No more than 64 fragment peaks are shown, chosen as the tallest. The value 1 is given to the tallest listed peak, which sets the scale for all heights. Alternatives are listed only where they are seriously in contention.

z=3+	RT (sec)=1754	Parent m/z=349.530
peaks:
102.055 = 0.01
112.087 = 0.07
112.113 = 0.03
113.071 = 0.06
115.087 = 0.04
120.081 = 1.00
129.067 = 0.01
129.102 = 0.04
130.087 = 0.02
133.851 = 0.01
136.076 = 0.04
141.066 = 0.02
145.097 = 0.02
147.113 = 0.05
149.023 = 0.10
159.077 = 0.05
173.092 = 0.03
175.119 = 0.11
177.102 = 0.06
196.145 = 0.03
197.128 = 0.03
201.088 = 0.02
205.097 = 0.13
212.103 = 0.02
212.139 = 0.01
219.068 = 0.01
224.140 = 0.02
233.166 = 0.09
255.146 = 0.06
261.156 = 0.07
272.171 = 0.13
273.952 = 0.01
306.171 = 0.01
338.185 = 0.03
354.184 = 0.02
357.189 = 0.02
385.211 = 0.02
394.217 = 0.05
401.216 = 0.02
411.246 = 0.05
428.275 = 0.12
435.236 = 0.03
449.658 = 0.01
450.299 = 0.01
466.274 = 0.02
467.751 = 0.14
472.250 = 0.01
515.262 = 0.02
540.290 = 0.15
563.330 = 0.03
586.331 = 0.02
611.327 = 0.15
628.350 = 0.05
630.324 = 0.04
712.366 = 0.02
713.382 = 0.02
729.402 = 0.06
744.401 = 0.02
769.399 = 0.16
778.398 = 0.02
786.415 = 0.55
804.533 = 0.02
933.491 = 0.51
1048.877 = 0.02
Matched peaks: 120.081 [Imm-F]; 786.415 [y7]; 933.491 [y8]; 769.399 [y7-NH3]; 611.327 [y5-NH3]; 540.290 [y4-NH3]; 272.171 [y2]; 205.097 [int. FG]; 428.275 [y3]; 175.119 [y1]; 233.166 [a2]; 112.087 [Imm-R-NH3]; 261.156 [b2]; 255.146 [y2-NH3]; 729.402 [y6]; 177.102 [int. FG-CO]; 628.350 [y5]; 411.246 [y3-NH3]; 159.077 [int. GT]; 173.092 [int. TA]; 712.366 [y6-NH3]; 141.066 [int. GT-H2O]; 401.216 [b4-H2O]; 145.097 [int. TA-CO]; 357.189 [int. AER]; 201.088 [int. AE]; 472.250 [b5-H2O]; 306.171 [y5-NH3(2+)]; 102.055 [Imm-E]
Candidate: IFGTAERPR
Probability: 99%
Bonds covered: 7 of 8
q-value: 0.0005
Measured neutral mass: 1045.568 Da
Order not fixed by the main ion series: A5-E6

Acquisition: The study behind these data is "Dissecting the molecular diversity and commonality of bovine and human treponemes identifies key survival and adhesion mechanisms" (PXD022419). Sample details: organism: Treponema pedis; material: cell pellet. Proteins were proteolysed with trypsin. MS/MS acquired on Q Exactive.